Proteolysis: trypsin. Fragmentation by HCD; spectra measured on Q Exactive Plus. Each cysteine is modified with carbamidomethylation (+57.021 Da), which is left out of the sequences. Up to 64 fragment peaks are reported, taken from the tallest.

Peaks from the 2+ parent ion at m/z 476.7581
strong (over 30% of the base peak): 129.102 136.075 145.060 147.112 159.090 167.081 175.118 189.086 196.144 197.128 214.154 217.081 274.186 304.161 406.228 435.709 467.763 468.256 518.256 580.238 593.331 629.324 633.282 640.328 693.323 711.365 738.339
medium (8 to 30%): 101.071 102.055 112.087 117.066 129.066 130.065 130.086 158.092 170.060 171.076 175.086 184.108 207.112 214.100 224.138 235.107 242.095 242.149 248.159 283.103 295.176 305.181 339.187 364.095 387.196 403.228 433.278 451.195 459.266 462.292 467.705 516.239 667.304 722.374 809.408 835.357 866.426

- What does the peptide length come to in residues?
  Residues: 9.

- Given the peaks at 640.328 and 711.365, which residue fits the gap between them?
  The separation is 71.037, consistent with alanine (A) at residue mass 71.037.

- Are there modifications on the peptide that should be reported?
  Nope.

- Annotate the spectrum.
  * 147.11 = y1
* 248.16 = y2
* 305.18 = y3
* 406.23 = y4
* 640.33 = y6
* 711.37 = y7
* 242.15 = b2
* 129.10 = y1-H2O
* 130.09 = y1-NH3
* 224.14 = b2-H2O
* 295.18 = b3-H2O
* 101.07 = a1
* 214.15 = a2
* 136.08 = immonium Y

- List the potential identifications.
  * QIAYATGTK: secure, 99%

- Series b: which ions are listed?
  b2.